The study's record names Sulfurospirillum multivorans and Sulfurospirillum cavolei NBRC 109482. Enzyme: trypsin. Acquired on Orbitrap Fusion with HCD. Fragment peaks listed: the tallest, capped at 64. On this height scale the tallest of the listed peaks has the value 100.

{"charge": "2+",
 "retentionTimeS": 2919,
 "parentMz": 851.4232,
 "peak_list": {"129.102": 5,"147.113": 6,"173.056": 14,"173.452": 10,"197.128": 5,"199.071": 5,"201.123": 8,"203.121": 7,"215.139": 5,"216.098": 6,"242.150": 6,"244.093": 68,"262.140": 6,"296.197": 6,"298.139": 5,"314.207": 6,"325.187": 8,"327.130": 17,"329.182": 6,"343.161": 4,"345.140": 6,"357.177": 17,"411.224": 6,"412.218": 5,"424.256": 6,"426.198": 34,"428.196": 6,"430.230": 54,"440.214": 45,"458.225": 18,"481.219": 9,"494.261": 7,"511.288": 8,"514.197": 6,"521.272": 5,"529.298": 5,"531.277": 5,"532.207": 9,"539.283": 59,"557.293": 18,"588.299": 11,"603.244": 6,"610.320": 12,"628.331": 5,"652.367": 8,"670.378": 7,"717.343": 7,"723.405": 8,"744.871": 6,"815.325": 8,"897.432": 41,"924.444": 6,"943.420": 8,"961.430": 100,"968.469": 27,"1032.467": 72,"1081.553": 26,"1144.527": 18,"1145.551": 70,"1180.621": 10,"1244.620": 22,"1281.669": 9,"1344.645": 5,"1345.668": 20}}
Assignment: DGALTVIAPM(+15.99)EGTPADK, very strong, 99%
Calculated monoisotopic mass: 1700.8291 Da | Error: +1.6 ppm | Residues whose order the peaks leave open: D1-G2, P9-M10, P14-A15
Fragment assignments:
961.43,y9
1032.47,y10
1145.55,y11
244.09,b3
539.28,b6-18
430.23,y4
440.21,b5-18
897.43,y9-64
968.47,y10-64
1081.55,y11-64
1244.62,y12
1345.67,y13
458.23,b5
557.29,b6
357.18,b4
173.06,b2
588.30,y6
1180.62,y12-64
481.22,y9(2+)
532.21,internal-PM(+15.99)EGT
1281.67,y13-64
943.42,y9-18
652.37,b7-18
723.41,b8-18
201.12,internal-TV
670.38,b7
717.34,y7
242.15,internal-GAL
296.20,internal-LTV-18
216.10,a3
329.18,a4
262.14,y2
314.21,internal-LTV
147.11,y1
129.10,y1-18
215.14,internal-LT
412.22,y4-18
531.28,y5
529.30,a6
197.13,internal-LT-18